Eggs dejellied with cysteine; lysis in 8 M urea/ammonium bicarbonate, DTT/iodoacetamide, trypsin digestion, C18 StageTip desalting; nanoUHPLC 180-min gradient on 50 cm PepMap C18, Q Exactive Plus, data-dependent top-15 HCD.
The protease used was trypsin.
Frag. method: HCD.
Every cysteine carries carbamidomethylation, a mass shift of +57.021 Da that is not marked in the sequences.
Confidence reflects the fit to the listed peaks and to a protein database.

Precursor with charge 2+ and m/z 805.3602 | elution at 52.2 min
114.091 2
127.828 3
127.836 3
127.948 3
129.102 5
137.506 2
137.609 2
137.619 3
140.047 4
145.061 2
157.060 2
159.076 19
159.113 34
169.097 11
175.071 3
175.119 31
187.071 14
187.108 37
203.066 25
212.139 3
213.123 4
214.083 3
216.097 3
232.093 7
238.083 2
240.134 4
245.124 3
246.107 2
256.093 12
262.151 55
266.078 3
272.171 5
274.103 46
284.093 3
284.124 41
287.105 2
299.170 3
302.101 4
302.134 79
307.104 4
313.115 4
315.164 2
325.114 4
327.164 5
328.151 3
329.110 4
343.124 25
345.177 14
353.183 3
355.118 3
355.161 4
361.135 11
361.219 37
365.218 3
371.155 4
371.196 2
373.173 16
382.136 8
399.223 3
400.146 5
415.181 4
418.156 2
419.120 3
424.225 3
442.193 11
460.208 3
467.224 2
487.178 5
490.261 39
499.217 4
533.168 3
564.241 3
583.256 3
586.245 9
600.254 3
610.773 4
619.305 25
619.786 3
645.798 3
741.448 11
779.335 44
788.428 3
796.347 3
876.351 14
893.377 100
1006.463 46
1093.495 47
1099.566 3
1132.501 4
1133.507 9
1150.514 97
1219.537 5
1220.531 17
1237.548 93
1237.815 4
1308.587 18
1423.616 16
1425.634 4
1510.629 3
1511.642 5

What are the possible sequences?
{"VSDASGSLNCEEVSR": "almost certain, 99%"}

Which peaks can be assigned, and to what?
* 175.12 = y1
* 262.15 = y2
* 361.22 = y3
* 490.26 = y4
* 619.31 = y5
* 779.34 = y6
* 893.38 = y7
* 1006.46 = y8
* 1093.50 = y9
* 1150.51 = y10
* 1237.55 = y11
* 1308.59 = y12
* 1423.62 = y13
* 1510.63 = y14
* 187.11 = b2
* 302.13 = b3
* 373.17 = b4
* 460.21 = b5
* 245.12 = y2-NH3
* 876.35 = y7-NH3
* 1132.50 = y10-H2O
* 1219.54 = y11-H2O
* 1220.53 = y11-NH3
* 645.80 = y12-H2O++
* 169.10 = b2-H2O
* 284.12 = b3-H2O
* 355.16 = b4-H2O
* 442.19 = b5-H2O
* 499.22 = b6-H2O
* 586.25 = b7-H2O
* 159.11 = a2
* 345.18 = a4
* 796.35 = precursor-H2O++
* 145.06 = SG internal
* 159.08 = AS internal
* 175.07 = SD-CO internal
* 187.07 = DA internal
* 203.07 = SD internal
* 214.08 = SGS-H2O internal
* 216.10 = ASG internal
* 232.09 = SGS internal
* 256.09 = SDA-H2O internal
* 274.10 = SDA internal
* 315.16 = SLN internal
* 361.14 = SDAS internal
* 419.12 = CEE internal
* 533.17 = NCEE internal
* 1511.64 = y14 13C